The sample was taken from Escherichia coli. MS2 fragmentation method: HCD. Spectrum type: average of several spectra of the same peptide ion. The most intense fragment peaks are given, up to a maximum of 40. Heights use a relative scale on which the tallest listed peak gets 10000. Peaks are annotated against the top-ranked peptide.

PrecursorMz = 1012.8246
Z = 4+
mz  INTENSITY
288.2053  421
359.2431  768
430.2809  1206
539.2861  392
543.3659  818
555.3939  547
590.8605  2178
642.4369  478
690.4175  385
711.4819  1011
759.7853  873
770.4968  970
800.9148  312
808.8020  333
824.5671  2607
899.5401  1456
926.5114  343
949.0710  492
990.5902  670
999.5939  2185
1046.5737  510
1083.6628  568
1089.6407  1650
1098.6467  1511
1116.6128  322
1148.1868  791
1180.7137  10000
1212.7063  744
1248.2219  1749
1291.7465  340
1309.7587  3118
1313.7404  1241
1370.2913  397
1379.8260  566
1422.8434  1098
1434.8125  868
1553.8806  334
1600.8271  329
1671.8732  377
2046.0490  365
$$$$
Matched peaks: y2 at 288.21, y3 at 359.24, y4 at 430.28, y5 at 543.37, y6 at 642.44, y7 at 770.50, y8 at 899.54, y10 at 1083.66, y11 at 1180.71, y11 2+ at 590.86, y12 at 1309.76, y13 at 1422.84, y14 at 1553.88, b5 at 555.39, b7 at 711.48, b8 at 824.57, b13 at 1379.83, b13 2+ at 690.42, b18 2+ at 949.07, b19 2+ at 999.59, b21 2+ at 1098.65, b22 2+ at 1148.19, b23 2+ at 1212.71, b23 3+ at 808.80, b24 2+ at 1248.22, b25 2+ at 1313.74, b26 2+ at 1370.29, b27 2+ at 1434.81, y12-H2O at 1291.75, b19-H2O 2+ at 990.59, b21-H2O 2+ at 1089.64, int(PALEQ) at 539.29
Potential peptides:
1. KLTLVGVIPESLEPHIGLTPTVEAMIEPALEQVLAALR (0.99)
Elemental formula: C184H311N45O54S | Calculated mass: 4047.2694 Da | Share of listed intensity explained: 92% | Species: Escherichia coli | Stretches of unproven order: K1-V5, G6-V7, P9-E13, P14-L18, P20-T21, A29-L30, L37-R38